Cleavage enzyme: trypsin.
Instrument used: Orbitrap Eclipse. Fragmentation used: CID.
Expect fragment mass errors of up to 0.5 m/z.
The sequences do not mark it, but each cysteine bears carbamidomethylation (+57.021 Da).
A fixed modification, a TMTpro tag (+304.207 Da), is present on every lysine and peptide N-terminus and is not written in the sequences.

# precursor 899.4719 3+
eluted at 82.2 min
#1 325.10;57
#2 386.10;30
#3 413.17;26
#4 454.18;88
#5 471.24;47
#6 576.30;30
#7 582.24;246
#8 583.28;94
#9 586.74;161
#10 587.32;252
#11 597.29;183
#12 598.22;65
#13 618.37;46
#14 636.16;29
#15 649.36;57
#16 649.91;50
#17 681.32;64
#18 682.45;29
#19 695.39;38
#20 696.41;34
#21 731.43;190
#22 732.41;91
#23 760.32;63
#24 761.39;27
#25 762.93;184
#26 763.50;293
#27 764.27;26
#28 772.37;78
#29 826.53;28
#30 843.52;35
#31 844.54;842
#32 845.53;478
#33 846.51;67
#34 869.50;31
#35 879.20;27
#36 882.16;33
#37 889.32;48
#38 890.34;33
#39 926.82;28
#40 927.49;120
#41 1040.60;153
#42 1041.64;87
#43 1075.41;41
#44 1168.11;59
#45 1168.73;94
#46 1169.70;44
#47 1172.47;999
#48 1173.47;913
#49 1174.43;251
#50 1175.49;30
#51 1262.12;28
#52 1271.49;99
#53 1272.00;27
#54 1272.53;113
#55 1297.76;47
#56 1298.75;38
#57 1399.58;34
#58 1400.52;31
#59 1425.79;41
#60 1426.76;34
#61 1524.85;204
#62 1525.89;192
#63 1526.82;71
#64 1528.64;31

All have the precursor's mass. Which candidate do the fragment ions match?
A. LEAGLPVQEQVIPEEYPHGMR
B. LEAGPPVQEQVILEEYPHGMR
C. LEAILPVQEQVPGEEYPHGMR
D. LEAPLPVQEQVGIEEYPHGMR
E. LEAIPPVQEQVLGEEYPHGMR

Answer: C, LEAILPVQEQVPGEEYPHGMR.

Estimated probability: 0.99
Peak assignments:
y(10) 1172.47
y(10) isotope 1173.47
b(5) 844.54
b(5) isotope 845.53
b(11) 1524.85
b(11) isotope 1525.89
b(4) 731.43
b(11)²⁺ 762.93
y(5) 597.29
y(10)²⁺ 586.74
b(7) 1040.60
y(11) 1271.49
b(8) 1168.73
b(4) isotope 732.41
b(7) isotope 1041.64
y(5) isotope 598.22
y(6) 760.32
y(7) 889.32
b(9) 1297.76
b(3) 618.37
b(8) isotope 1169.70
b(10) 1425.79
y(9) 1075.41
b(9) isotope 1298.75
y(12) 1399.58
b(10) isotope 1426.76
y(7) isotope 890.34
y(13) 1528.64
y(15)-H2O²⁺ 869.50
y(12) isotope 1400.52
y(11)²⁺ 636.16
b(5)-H2O 826.53
y(16)²⁺ 926.82
y(6) isotope 761.39